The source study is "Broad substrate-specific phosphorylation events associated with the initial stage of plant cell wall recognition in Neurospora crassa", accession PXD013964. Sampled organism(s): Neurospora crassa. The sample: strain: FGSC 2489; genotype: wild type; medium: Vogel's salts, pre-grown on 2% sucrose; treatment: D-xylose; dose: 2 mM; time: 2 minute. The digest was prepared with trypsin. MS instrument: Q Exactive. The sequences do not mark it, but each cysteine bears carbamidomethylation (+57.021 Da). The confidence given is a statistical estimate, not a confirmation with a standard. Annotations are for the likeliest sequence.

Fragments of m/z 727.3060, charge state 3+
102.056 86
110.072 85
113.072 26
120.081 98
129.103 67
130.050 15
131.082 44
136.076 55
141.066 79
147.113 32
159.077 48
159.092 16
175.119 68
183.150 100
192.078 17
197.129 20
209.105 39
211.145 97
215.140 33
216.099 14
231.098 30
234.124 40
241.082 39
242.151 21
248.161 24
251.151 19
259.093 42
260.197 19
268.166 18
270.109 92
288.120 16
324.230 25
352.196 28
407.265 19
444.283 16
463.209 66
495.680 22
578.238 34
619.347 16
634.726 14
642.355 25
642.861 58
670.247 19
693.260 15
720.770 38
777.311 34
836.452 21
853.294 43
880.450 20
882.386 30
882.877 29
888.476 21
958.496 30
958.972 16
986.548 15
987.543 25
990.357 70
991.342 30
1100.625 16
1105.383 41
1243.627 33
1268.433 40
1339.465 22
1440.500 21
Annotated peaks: 175.119: y1 +R | 463.209: y3 +CQ | 578.238: y4 +D | 693.260: y5 +D | 853.294: y6 +C | 990.357: y7 +H | 495.680: y7++ | 1105.383: y8 +D | 1268.433: y9 +Y | 634.726: y9++ | 1339.465: y10 +A | 670.247: y10++ | 720.770: y11++ +T | 777.311: y12++ +L | 882.386: y14++ +PL | 159.077: b2 +GT | 288.120: b3 +E | 141.066: b2-H2O | 270.109: b3-H2O | 131.082: a2 | 183.150: internal-PL-CO | 197.129: internal-LT-H2O | 211.145: internal-PL | 215.140: internal-LT | 231.098: internal-TE | 241.082: internal-EE-H2O | 259.093: internal-EE | 324.230: internal-PLL | 102.056: imm. E | 110.072: imm. H | 136.076: imm. Y
First choice: GTEEPLLTAYDHCDDCQR
Estimated confidence: 99%
Modifications: only the fixed ones; Formula: C88H134N26O35S2; Calculated monoisotopic mass: 2178.8946 Da; Error: +0.7 ppm; Matched intensity: 62%; Backbone bonds with an ion: 14 of 17; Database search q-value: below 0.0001; Protein match: DUF636 domain-containing protein (NCU01424, Q1K6L7); Protein positions: 18-35; Organism: Neurospora crassa; Measured neutral mass: 2178.896 Da; Order not fixed by the main ion series: G1-T2, P5-L6, C16-Q17